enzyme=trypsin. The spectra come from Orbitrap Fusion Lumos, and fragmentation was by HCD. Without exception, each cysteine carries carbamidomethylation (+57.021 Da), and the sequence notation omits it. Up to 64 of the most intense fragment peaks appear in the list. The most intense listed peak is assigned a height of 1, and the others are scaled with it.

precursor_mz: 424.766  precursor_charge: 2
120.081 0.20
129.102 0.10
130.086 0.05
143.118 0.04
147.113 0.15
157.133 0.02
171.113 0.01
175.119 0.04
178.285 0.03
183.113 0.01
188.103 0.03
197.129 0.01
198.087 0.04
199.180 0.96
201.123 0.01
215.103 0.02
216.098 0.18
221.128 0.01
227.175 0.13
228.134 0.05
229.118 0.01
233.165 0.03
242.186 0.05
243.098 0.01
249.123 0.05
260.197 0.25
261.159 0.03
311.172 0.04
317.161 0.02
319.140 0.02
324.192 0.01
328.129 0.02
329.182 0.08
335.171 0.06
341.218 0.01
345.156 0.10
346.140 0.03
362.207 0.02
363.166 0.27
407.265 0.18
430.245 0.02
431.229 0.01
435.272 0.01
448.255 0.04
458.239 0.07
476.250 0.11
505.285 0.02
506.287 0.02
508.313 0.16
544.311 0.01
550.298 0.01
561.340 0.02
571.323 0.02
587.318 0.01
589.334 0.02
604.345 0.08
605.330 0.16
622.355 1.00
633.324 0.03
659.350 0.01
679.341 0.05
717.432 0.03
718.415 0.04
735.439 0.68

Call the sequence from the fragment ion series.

Precursor: m/z 424.766; charge: 2+; neutral mass: 847.517 Da.

y series | from C-terminus | start H2O + H+ (19.018):
y1 147.113: +128.095 = K
y2 260.197: +113.084 = L/I
y3 407.265: +147.068 = F
y4 508.313: +101.048 = T
y5 622.355: +114.042 = N
y6 735.439: +113.084 = L/I
What remains between the final y ion and the whole peptide (MH+)? 113.09 = L/I

The b series is read from the N-terminus and starts from a proton (1.007):
b2 227.175: +226.168 = possibly L/I + L/I
b3 341.218: +114.043 = N
b5 589.334: +248.116 = a gap that could be F + T
Gap from the last b ion to MH+ - H2O: 241.18 = a gap that could be K + L/I

Result: IINTFLK, 847.517 Da (calculated). Telling L from I takes more than these masses.

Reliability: secure, 99%
Matched peaks: imm F = 120.081 | y1-H2O = 129.102 | y1-NH3 = 130.086 | y1 = 147.113 | internal NT-CO = 188.103 | internal NT-H2O = 198.087 | a2 = 199.180 | internal NT = 216.098 | internal TF-CO = 221.128 | b2 = 227.175 | internal IN = 228.134 | internal FL-CO = 233.165 | y2-H2O = 242.186 | internal TF = 249.123 | y2 = 260.197 | internal FL = 261.159 | internal INT-H2O = 311.172 | b3-NH3 = 324.192 | internal INT = 329.182 | b3 = 341.218 | internal NTF-H2O = 345.156 | internal TFL = 362.207 | internal NTF = 363.166 | y3 = 407.265 | internal INTF = 476.250 | y4 = 508.313 | a5 = 561.340 | b5-H2O = 571.323 | b5 = 589.334 | y5-H2O = 604.345 | y5-NH3 = 605.330 | y5 = 622.355 | y6-H2O = 717.432 | y6-NH3 = 718.415 | y6 = 735.439